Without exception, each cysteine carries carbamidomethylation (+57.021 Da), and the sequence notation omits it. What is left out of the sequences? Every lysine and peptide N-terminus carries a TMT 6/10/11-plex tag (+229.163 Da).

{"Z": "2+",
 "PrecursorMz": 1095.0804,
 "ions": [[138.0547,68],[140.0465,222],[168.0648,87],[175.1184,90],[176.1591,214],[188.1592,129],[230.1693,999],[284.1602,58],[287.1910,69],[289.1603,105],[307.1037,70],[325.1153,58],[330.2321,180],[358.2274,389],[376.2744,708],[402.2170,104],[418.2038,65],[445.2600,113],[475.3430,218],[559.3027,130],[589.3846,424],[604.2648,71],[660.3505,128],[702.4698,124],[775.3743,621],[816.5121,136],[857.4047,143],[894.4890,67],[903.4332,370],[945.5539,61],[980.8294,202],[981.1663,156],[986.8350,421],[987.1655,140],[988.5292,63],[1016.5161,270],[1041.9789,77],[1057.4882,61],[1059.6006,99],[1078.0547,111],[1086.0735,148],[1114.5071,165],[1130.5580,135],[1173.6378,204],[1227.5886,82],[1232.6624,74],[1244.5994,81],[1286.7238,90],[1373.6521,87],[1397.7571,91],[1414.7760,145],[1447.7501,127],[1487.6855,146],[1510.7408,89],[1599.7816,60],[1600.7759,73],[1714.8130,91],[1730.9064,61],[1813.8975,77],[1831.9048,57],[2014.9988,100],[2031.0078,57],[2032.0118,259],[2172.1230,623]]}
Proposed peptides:
1) QSNTDQINNENINVK	firm, 99%
PTMs: only the fixed ones
Calculated mass: 2188.1490 Da
Precursor error: -1.2 ppm
Intensity explained: 59%
Cleavages seen: 14 of 14
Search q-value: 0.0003
From protein: FK506-binding protein 15-like domain-containing protein (NEMVEDRAFT_v1g245849, A7SKD8)
Residues the ladder does not order: none
Labelled peaks:
230.1693,intact tag
330.2321,a1
358.2274,b1
376.2744,y1
445.2600,b2
475.3430,y2
559.3027,b3
589.3846,y3
660.3505,b4
702.4698,y4
775.3743,b5
816.5121,y5
903.4332,b6
945.5539,y6
988.5292,a7
1016.5161,b7
1059.6006,y7
1086.0735,precursor-H2O(2+)
1130.5580,b8
1173.6378,y8
1227.5886,b9-NH3
1244.5994,b9
1286.7238,y9
1373.6521,b10
1397.7571,y10-NH3
1414.7760,y10
1487.6855,b11
1600.7759,b12
1714.8130,b13
1813.8975,b14

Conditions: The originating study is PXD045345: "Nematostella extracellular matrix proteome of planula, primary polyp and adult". This one is from Nematostella vectensis. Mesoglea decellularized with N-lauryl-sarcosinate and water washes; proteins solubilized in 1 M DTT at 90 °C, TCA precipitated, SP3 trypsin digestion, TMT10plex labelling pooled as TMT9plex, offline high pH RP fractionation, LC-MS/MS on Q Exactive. Sample conditions: material: decellularized mesoglea (extracellular matrix). Digestion: trypsin. For these measurements the instrument was Q Exactive.